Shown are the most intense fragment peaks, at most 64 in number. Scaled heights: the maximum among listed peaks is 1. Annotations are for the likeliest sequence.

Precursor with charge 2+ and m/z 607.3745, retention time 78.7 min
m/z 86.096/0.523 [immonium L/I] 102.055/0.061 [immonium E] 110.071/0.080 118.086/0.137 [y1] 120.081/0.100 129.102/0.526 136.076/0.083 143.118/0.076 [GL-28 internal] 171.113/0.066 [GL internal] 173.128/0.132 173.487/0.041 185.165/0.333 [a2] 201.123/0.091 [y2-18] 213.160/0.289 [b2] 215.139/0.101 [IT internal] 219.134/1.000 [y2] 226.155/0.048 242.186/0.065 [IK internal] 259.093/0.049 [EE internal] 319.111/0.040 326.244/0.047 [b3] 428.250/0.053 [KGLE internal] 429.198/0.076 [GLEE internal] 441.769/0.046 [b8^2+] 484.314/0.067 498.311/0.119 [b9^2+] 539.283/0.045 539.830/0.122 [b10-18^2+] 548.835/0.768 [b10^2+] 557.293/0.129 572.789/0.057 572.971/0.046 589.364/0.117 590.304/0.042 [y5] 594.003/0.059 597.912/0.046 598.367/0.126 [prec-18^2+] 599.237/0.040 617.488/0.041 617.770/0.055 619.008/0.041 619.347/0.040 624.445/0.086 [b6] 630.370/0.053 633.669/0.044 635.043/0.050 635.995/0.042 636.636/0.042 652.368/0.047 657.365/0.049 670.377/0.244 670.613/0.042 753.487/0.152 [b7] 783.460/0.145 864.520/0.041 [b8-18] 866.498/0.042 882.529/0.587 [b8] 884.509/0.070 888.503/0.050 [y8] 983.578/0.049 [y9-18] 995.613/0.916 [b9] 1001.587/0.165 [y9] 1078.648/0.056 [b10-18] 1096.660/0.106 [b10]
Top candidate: VIIKGLEEITV, high
Intensity explained: 70%; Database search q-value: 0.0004; From protein: Kinesin-like protein KIF11 (KIF11, P52732); Species: Homo sapiens; Precursor neutral mass: 1212.734 Da

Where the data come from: The specimen is from Homo sapiens. The sample: run type: fraction series; strain: SK-N-MC expressing HLA-A*02:01; material: cells; health: Ewing sarcoma; treatment: interferon gamma; dose: 100 IU/mL; time: 24 h; extract: HLA class I peptides (bb7.2 immunoprecipitation); fraction: 7. Digestion enzyme: none used. Recorded with HCD fragmentation (instrument: Orbitrap Fusion).